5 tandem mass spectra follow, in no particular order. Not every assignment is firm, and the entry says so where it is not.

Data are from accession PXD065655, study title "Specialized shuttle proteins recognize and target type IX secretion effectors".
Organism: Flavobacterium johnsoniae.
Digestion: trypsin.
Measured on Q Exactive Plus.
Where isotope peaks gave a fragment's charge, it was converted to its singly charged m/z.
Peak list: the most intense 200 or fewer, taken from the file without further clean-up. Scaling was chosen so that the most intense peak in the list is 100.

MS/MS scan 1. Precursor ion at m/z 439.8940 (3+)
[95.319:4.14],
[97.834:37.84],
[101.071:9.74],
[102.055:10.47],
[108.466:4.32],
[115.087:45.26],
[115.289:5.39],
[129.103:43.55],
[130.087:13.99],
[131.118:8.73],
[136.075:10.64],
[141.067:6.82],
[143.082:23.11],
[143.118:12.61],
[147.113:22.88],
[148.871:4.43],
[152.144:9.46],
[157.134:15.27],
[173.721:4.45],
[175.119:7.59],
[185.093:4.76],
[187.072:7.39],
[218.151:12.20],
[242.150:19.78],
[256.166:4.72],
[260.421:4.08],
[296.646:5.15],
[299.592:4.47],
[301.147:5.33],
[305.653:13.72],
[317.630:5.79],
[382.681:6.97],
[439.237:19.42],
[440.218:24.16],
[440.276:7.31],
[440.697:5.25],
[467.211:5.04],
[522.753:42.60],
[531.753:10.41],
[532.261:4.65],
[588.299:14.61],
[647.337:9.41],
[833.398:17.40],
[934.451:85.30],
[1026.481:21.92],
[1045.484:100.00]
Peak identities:
mz,ion
147.113,y1 +K
218.151,y2 +A
647.337,y5 +ED[Carbamidomethyl]K
833.398,y7 +GE
934.451,y8 +T
531.753,y9²⁺ +Q
588.299,y10²⁺ +I
143.082,b2 +AA
256.166,b3 +I
129.103,y1-H2O
130.087,y1-NH3
1045.484,y9-NH3
522.753,y9-H2O²⁺
115.087,a2
187.072,internal GE
242.150,internal IQ
101.071,Imm-Q
102.055,Imm-E
Putative IDs:
- AAIQTGEED[Carbamidomethyl]KAK (0.35)
- AAIQTGEE[Carbamidomethyl]DKAK (0.30)
- AAIQTGEEDK[Carbamidomethyl]AK (0.05)
- something unlisted (0.30)
The peaks do not settle the modification site.

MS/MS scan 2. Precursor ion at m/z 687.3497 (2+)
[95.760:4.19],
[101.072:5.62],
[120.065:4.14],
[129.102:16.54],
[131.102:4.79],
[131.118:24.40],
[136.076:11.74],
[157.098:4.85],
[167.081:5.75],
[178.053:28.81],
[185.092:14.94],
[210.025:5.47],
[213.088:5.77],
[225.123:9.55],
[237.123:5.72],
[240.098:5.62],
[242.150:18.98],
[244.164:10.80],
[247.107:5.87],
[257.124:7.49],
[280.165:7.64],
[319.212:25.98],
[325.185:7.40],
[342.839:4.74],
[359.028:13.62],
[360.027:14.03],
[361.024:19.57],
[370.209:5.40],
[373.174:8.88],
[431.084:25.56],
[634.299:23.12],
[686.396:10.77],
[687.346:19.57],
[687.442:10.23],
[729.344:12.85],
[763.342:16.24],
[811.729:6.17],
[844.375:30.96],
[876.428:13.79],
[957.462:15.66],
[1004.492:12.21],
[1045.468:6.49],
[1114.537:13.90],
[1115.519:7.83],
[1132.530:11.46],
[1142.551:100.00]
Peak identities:
mz,ion
634.299,y6
763.342,y7 +E
876.428,y8 +I
1004.492,y9 +Q
1132.530,y10 +Q
242.150,b2 +LQ
370.209,b3 +Q
129.102,y1-H2O
373.174,y3-H2O
1114.537,y10-H2O
1115.519,y10-NH3
225.123,b2-NH3
687.346,prec²⁺
101.072,Imm-Q
Putative IDs:
- LQQQIESGVS[Formyl]EK (0.25)
- LQQQIES[Formyl]GVSEK (0.15)
- something unlisted (0.60)
The peaks do not settle the modification site.

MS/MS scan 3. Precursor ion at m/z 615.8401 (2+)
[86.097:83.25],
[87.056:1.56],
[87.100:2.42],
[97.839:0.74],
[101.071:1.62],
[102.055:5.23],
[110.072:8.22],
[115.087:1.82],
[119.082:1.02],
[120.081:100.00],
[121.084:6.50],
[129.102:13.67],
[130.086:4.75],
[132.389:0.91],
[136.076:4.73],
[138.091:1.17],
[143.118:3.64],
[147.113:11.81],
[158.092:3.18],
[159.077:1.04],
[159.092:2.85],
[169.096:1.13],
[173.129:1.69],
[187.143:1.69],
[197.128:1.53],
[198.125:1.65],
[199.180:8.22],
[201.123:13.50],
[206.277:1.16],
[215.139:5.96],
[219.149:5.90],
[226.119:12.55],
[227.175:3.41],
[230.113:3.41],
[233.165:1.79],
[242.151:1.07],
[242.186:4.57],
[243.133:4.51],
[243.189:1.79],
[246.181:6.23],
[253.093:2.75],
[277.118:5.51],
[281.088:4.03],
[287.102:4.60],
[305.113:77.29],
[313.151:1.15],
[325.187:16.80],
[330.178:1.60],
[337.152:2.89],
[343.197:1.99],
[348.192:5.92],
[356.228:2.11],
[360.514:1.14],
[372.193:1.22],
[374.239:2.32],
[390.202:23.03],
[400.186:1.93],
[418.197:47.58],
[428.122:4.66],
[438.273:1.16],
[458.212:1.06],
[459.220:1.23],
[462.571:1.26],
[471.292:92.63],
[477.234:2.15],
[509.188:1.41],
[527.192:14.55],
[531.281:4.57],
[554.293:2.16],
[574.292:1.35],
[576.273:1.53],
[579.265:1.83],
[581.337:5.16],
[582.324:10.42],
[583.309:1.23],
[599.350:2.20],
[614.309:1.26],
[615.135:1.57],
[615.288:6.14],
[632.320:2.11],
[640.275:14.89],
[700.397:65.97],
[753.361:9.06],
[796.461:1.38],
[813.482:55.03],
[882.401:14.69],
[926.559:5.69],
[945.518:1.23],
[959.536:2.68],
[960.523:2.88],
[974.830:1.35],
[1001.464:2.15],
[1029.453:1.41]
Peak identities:
mz,ion
147.113,y1 +K
246.181,y2 +V
374.239,y3 +Q
471.292,y4 +P
599.350,y5 +Q
700.397,y6 +T
813.482,y7 +I
926.559,y8 +L
305.113,b2 +[Formyl]-EF
418.197,b3 +L
531.281,b4 +I
129.102,y1-H2O
130.086,y1-NH3
356.228,y3-H2O
582.324,y5-NH3
796.461,y7-NH3
287.102,b2-H2O
400.186,b3-H2O
277.118,a2
390.202,a3
187.143,internal IT-CO
197.128,internal IT-H2O
198.125,internal QP-CO
199.180,internal LI-CO
215.139,internal IT
226.119,internal QP
227.175,internal LI
230.113,internal TQ
325.187,internal PQV
343.197,internal ITQ
86.097,Imm-L/I
101.071,Imm-Q
102.055,Imm-E
120.081,Imm-F
87.100,Imm-L/I+i
121.084,Imm-F+i
Putative IDs:
- [Formyl]-EFLITQPQVK (0.85)
- something unlisted (0.15)

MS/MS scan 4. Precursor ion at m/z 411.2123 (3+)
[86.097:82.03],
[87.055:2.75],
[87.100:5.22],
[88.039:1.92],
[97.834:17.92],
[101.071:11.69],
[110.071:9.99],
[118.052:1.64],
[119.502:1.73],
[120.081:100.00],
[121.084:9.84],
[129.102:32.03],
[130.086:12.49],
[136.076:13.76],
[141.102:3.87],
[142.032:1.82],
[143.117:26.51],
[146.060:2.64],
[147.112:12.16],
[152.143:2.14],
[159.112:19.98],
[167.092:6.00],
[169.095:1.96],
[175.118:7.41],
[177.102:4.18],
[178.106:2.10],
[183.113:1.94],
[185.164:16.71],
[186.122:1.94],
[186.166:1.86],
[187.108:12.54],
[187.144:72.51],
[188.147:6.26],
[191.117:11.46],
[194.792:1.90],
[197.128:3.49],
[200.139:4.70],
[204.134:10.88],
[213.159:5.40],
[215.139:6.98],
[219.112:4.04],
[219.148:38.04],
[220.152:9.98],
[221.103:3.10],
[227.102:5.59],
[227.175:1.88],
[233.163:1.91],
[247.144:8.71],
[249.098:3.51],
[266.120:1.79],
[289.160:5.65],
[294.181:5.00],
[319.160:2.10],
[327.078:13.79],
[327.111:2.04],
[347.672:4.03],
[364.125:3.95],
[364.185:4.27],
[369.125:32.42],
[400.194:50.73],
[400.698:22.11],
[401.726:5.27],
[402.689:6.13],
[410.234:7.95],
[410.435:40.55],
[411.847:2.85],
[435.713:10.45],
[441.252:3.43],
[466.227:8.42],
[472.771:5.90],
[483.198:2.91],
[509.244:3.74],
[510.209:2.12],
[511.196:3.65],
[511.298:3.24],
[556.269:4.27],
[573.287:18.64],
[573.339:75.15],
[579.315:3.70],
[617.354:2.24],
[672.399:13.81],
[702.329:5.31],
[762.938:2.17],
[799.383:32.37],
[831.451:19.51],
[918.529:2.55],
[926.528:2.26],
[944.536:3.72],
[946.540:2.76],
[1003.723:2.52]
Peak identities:
mz,ion
175.118,y1 +R
573.287,y4 +H[Carbamidomethyl]GF
702.329,y5 +E
799.383,y6 +P
400.194,y6²⁺
435.713,y7²⁺ +A
509.244,y8²⁺ +F
215.139,b2 +TI
197.128,b2-H2O
187.144,a2
141.102,internal AP-CO
169.095,internal AP
191.117,internal FA-CO
219.112,internal FA
227.102,internal PE
86.097,Imm-L/I
110.071,Imm-H
120.081,Imm-F
87.100,Imm-L/I+i
121.084,Imm-F+i
188.147,a2+i
400.698,y6²⁺+i
Putative IDs:
- TIFAPEH[Carbamidomethyl]GFR (0.70)
- something unlisted (0.30)

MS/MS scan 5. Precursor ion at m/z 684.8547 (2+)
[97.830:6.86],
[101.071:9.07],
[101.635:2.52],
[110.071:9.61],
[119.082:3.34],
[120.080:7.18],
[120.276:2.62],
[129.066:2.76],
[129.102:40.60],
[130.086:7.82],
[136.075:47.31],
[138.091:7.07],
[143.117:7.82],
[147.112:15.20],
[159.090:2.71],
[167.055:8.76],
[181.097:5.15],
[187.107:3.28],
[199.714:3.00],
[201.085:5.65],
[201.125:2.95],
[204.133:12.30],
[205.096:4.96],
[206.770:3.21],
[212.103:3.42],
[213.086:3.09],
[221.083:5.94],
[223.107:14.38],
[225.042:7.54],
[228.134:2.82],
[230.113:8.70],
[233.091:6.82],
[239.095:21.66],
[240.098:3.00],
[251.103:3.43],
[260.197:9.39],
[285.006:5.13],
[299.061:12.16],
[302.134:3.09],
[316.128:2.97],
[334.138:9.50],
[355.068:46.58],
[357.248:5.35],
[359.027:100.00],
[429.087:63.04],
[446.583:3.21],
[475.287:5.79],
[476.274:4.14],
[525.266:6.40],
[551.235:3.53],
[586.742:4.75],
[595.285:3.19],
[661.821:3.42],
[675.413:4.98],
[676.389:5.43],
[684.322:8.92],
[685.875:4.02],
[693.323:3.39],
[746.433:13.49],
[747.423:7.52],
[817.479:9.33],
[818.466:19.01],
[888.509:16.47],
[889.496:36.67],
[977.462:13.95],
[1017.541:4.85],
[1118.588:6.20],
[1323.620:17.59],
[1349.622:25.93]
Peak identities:
mz,ion
147.112,y1 +K
260.197,y2 +I
476.274,y4 +TN[Deamidated]
676.389,y6 +SI
747.423,y7 +A
818.466,y8 +A
889.496,y9 +A
1017.541,y10 +Q
1118.588,y11 +T
251.103,b2 +YS
551.235,b5 +TQA
693.323,b7 +AA
129.102,y1-H2O
130.086,y1-NH3
233.091,b2-H2O
334.138,b3-H2O
977.462,b10-NH3
223.107,a2
212.103,internal AAS-H2O
230.113,internal AAS
101.071,Imm-Q
136.075,Imm-Y
Putative IDs:
- YSTQAAASITN[Deamidated]IK (0.85)
- something unlisted (0.15)